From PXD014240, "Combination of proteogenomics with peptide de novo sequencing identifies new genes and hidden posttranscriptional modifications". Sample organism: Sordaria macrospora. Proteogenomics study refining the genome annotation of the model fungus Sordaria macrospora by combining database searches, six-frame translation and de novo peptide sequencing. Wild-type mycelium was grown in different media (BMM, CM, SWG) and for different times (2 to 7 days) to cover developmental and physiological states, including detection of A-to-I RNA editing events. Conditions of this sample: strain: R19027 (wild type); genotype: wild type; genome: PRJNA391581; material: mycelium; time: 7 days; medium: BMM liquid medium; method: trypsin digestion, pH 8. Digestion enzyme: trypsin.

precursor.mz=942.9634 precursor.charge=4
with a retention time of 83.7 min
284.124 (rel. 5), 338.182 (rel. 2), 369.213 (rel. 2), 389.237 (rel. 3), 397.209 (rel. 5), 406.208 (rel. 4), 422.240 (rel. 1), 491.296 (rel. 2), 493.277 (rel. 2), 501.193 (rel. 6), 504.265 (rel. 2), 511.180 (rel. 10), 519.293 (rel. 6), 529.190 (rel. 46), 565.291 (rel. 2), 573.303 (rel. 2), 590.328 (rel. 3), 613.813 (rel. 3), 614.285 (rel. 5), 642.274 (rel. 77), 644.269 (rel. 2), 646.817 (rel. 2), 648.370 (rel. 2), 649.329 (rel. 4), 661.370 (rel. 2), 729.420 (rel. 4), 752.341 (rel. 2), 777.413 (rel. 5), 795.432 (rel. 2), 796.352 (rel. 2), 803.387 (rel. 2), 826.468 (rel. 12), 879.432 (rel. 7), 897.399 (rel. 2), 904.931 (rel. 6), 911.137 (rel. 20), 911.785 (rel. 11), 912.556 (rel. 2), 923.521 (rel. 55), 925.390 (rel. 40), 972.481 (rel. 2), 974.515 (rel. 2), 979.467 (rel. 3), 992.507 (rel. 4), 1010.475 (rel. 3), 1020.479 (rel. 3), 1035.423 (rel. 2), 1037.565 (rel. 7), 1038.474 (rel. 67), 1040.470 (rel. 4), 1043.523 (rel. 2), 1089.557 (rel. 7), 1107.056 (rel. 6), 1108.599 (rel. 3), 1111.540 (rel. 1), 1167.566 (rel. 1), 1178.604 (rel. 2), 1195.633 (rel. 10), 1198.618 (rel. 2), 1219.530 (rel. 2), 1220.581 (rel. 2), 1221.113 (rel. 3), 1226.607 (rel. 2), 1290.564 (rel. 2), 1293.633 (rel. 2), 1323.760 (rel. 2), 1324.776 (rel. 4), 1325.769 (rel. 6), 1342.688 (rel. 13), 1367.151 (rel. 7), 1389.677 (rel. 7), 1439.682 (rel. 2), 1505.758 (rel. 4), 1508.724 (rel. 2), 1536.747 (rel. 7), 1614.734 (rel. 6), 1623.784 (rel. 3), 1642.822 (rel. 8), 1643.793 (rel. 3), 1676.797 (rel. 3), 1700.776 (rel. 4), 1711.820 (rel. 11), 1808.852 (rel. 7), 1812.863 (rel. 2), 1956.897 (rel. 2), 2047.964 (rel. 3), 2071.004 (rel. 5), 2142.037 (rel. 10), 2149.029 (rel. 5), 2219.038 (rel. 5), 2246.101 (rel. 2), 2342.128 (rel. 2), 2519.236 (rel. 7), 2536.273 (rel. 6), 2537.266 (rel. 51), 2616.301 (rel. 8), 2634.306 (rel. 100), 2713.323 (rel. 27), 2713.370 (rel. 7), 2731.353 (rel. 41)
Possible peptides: {"(ac)-MMSHIPGEIPPPNLAALAEDHYFSANPPPKDLEK": "almost certain"}
Modified residues: acetylation on the N-terminus; Molecular formula: C170H258N42O51S2; Backbone bonds with an ion: 23 of 33; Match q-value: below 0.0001; From protein: Phosphopantothenate-cysteine ligase (SMACR_05243, A0A8S8ZTD0); Position in protein: 1-34; Taxon: Sordaria macrospora; Neutral mass: 3767.824 Da; Order taken from the database: M1-H4, P6-G7, P12-L14, A18-E19, P29-K30, L32-K34
Explained peaks: [(284.124, "internal PGE"), (338.182, "internal SHI"), (389.237, "y3"), (397.209, "internal IPGE"), (406.208, "internal PPPN"), (422.240, "internal PPNL"), (493.277, "internal PPNLA"), (501.193, "a4"), (504.265, "y4"), (511.180, "b4-H2O"), (519.293, "y9(2+)"), (529.190, "b4"), (590.328, "internal PPPNLA"), (642.274, "b5"), (648.370, "internal PPPKDL"), (729.420, "y6"), (796.352, "b7"), (826.468, "y7"), (879.432, "y15(2+)"), (897.399, "a8"), (911.137, "y25(3+)"), (923.521, "y8"), (925.390, "b8"), (979.467, "y17(2+)"), (1010.475, "a9"), (1020.479, "b9-H2O"), (1037.565, "y9"), (1038.474, "b9"), (1107.056, "y20(2+)"), (1108.599, "y10"), (1178.604, "y11-NH3"), (1195.633, "y11"), (1342.688, "y12"), (1505.758, "y13"), (1642.822, "y14"), (2071.004, "y18"), (2142.037, "y19"), (2246.101, "b21-H2O"), (2519.236, "y23-H2O"), (2537.266, "y23"), (2616.301, "y24-H2O"), (2634.306, "y24"), (2713.370, "y25-H2O"), (2731.353, "y25")]